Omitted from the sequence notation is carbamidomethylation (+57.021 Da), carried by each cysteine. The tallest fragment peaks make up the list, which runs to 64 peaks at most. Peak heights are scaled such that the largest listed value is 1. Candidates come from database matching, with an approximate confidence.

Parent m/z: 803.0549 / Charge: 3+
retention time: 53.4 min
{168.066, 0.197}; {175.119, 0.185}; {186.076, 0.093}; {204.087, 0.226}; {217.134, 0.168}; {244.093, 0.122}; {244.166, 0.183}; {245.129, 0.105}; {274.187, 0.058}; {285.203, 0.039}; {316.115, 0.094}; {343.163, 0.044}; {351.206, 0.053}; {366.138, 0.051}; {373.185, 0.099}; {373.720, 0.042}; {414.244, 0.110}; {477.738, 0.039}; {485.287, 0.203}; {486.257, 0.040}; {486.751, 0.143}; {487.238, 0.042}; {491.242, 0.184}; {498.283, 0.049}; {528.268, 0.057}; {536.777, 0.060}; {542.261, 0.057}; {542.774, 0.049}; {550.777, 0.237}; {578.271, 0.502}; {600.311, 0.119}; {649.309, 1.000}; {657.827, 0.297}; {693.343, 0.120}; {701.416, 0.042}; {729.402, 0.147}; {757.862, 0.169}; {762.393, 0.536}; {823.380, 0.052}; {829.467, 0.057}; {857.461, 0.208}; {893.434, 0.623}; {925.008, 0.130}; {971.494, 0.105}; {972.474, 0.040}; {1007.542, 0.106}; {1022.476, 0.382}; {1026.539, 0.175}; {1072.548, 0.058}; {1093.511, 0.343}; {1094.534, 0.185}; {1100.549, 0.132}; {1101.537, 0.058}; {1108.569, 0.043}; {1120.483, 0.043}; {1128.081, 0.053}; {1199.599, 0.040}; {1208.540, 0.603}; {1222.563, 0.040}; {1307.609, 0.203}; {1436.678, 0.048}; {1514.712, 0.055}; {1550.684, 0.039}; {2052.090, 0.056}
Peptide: RKEAPFQNEVDAEMLASGCVR
Conf.: 99%
PTMs: only the fixed ones; Monoisotopic mass: 2406.1420 Da; Mass error: +0.4 ppm; Intensity explained: 77%; Backbone bonds with an ion: 17 of 20; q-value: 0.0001; Observed mass: 2406.143 Da; Stretches of unproven order: R1-K2, P5-F6, G18-C19
Peak assignments: 175.119: y(1) | 274.187: y(2) | 491.242: y(4) | 578.271: y(5) | 649.309: y(6) | 762.393: y(7) | 893.434: y(8) | 1022.476: y(9) | 1093.511: y(10) | 1208.540: y(11) | 1307.609: y(12) | 1550.684: y(14) | 285.203: b(2) | 414.244: b(3) | 485.287: b(4) | 729.402: b(6) | 857.461: b(7) | 971.494: b(8) | 486.257: b(8)²⁺ | 1100.549: b(9) | 550.777: b(9)²⁺ | 600.311: b(10)²⁺ | 657.827: b(11)²⁺ | 693.343: b(12)²⁺ | 1514.712: b(13) | 757.862: b(13)²⁺ | 823.380: b(14)²⁺ | 373.185: y(7)-NH3²⁺ | 477.738: b(8)-NH3²⁺ | 542.261: b(9)-NH3²⁺ | 829.467: a(7) | 1072.548: a(9) | 217.134: internal PF-CO | 244.093: internal NE | 245.129: internal PF | 316.115: internal DAE | 343.163: internal NEV

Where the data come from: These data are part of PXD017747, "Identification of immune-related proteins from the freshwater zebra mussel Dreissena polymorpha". Taxonomy: Dreissena polymorpha. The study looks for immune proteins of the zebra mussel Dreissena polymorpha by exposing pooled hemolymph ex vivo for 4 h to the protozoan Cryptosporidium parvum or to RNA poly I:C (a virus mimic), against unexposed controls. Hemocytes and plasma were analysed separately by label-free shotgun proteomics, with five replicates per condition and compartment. Protease for the digest: trypsin. Spectrometer: Q Exactive HF.